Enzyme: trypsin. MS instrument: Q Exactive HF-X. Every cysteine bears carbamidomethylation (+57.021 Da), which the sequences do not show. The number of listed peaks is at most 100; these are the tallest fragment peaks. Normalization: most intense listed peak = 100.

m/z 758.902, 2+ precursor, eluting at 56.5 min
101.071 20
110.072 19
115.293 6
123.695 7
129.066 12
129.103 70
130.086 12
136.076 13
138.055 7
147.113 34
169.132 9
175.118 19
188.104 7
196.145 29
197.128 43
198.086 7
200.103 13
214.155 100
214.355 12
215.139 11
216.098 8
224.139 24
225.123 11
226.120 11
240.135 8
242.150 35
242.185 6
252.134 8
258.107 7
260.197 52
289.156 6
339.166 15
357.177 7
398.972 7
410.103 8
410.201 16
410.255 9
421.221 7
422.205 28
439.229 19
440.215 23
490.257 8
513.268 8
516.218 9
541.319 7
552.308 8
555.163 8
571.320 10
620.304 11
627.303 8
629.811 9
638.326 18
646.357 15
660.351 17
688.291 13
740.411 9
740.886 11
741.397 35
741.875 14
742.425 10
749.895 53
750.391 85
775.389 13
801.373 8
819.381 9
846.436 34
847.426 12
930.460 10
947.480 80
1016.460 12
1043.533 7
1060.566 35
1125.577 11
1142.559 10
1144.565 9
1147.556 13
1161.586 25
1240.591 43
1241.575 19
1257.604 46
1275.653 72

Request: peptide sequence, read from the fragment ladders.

A precursor at m/z 758.902 with charge 2+ means a neutral mass of 1515.789 Da.

Starting from water plus a proton (19.018), the y series reads from the C-terminus:
y1 147.113: +128.095 = K
y2 260.197: +113.084 = L/I
y4 490.257: +230.060 = a gap consistent with D + D
y5 646.357: +156.100 = R
y6 775.389: +129.032 = E
y7 846.436: +71.047 = A
y8 947.480: +101.044 = T
y9 1060.566: +113.086 = L/I
y11 1275.653: +215.087 = a mass that would fit N + T, or Q + S
Beyond the last y ion, up to the whole peptide (MH+): 241.14 = a mass that would fit L/I + Q

b-ion ladder, read starting at the N-terminus, from a single proton (1.007):
b2 242.150: +241.143 = a mass that would fit L/I + Q
b ion 1257.604: +1015.454 = unidentified residues
How far from the last b ion to MH+ minus water? 241.18 = a mass that would fit K + L/I

Partial sequence: [241.143][215.087]LTAER[230.060]LK. I and L are not distinguished.

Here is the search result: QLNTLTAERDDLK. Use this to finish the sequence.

241.143 Da is QL, whose residues add up to 241.143.
215.087 Da is NT, whose residues add up to 215.091.
230.060 Da is DD, whose residues add up to 230.054.
Total: 1515.789 Da calculated, 1515.789 Da from the precursor.

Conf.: 99%
Annotated peaks:
a1 101.071
y1-H2O 129.103
y1-NH3 130.086
y1 147.113
internal NT-CO 188.104
internal TL-H2O 197.128
internal NT-H2O 198.086
a2 214.155
internal TL 215.139
internal NT 216.098
b2-H2O 224.139
b2-NH3 225.123
b2 242.150
y2-H2O 242.185
y2 260.197
b3-NH3 339.166
b4-H2O 439.229
b4-NH3 440.215
y4 490.257
b5-H2O 552.308
b11-H2O(2+) 620.304
y11-NH3(2+) 629.811
y11(2+) 638.326
y5 646.357
precursor-H2O(2+) 749.895
precursor-NH3(2+) 750.391
y6 775.389
y7 846.436
y8-NH3 930.460
y8 947.480
y9-NH3 1043.533
y9 1060.566
y10-NH3 1144.565
b11-NH3 1240.591
b11 1257.604
y11 1275.653